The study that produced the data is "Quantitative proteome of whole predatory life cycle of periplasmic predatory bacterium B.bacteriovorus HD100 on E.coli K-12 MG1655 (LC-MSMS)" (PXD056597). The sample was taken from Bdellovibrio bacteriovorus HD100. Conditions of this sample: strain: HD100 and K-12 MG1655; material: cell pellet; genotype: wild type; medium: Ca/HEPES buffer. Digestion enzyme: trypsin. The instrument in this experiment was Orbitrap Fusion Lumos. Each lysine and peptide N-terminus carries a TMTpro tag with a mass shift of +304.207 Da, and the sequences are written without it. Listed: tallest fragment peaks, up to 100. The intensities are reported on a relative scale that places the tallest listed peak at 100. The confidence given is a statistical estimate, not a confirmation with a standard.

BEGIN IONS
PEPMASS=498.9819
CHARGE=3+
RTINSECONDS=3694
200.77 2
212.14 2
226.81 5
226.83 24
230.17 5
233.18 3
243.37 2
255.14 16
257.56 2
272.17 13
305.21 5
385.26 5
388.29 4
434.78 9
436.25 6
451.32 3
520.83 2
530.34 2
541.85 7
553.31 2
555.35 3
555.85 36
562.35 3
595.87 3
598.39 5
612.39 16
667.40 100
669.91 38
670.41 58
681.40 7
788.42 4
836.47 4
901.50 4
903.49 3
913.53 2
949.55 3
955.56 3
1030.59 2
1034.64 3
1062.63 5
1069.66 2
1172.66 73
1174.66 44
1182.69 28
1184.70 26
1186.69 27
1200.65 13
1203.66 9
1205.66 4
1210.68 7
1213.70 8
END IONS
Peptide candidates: {"MKELIPR": "90%"}
Mods: only the fixed ones
Formula: C55[13C]14H121N13[15N]4O16S
Theoretical neutral mass: 1493.9249 Da
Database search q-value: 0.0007
Protein: Elongation factor 4 (lepA, P60930)
Neutral mass: 1493.924 Da
Labelled peaks:
ion	m/z
y2-NH3	255.14
y2	272.17
tag ion	305.21
y3	385.26
b2++	434.78
b1	436.25
y6++	530.34
b4++	555.85
b5++	612.39